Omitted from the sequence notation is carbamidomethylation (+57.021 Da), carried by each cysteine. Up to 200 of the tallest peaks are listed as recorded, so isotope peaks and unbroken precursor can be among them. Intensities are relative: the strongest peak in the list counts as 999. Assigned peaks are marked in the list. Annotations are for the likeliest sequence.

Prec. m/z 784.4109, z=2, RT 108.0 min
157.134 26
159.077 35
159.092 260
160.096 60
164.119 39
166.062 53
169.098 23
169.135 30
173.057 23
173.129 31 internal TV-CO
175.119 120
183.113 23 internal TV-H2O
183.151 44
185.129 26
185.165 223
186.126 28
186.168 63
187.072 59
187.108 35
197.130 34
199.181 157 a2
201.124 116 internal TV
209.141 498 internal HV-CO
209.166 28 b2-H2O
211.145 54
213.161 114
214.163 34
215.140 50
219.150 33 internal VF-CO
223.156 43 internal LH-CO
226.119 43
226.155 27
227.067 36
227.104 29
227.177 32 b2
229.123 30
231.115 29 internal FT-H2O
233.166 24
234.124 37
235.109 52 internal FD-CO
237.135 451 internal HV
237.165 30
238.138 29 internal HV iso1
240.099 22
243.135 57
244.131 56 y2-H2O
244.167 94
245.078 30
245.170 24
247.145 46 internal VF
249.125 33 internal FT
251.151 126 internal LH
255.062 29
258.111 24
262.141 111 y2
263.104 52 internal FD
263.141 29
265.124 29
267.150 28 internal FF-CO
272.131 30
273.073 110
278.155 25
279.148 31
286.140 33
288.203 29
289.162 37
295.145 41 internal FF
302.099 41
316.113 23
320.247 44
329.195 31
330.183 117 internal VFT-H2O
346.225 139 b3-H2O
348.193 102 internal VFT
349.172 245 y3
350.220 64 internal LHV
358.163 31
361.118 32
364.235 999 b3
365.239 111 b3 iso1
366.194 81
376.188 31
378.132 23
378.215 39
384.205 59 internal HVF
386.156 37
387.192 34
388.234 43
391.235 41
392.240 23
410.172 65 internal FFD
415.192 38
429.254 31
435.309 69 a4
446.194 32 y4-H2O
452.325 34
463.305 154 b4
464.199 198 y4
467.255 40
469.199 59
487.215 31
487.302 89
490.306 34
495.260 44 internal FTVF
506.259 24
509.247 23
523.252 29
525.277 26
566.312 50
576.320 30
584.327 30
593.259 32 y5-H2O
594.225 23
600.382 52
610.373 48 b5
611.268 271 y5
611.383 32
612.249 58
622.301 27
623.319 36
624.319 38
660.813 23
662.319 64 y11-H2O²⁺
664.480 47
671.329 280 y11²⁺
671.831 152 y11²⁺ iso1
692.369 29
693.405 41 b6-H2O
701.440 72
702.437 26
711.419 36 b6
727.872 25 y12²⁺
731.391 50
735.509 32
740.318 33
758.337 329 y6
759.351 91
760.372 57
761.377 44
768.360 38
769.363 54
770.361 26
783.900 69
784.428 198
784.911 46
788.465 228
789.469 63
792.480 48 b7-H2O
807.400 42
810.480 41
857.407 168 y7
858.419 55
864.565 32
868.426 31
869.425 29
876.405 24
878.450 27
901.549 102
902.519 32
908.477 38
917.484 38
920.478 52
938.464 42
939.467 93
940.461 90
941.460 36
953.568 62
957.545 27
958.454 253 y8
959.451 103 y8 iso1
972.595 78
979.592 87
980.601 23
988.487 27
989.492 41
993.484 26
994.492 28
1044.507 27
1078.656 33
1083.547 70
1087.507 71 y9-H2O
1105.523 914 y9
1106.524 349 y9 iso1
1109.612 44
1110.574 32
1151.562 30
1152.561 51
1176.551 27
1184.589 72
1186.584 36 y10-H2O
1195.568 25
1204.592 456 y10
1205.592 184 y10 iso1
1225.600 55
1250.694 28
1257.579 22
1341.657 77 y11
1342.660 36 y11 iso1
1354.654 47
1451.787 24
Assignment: LLHVFTVFFDSDK, probability 0.99
Modifications: none; Elemental formula: C76H110N16O20; Error: -0.6 ppm; Share of listed intensity explained: 55%; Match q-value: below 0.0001; Organism: Bombyx mori; Neutral mass: 1566.807 Da; Stretches of unproven order: D12-K13
Probably mixed in: KPLIIVAEDVDGEALSTLVVNR (3+, m/z 784.45): y1 175.12, b2 226.16, y2 289.16, y3 388.23, b4 452.33, y4 487.30, y5 600.38, b6 664.48, b7 735.51, y7 788.47, y8 901.55, b10 1078.66, b12 1250.69

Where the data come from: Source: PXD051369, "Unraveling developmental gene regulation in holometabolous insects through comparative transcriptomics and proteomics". Source species: Bombyx mori. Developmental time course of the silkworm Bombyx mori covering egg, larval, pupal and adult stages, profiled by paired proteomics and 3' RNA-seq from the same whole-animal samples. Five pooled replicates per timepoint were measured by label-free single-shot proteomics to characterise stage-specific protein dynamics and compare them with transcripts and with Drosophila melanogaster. The peptides result from digestion with trypsin. Fragmentation: HCD; instrument: Orbitrap Exploris 480.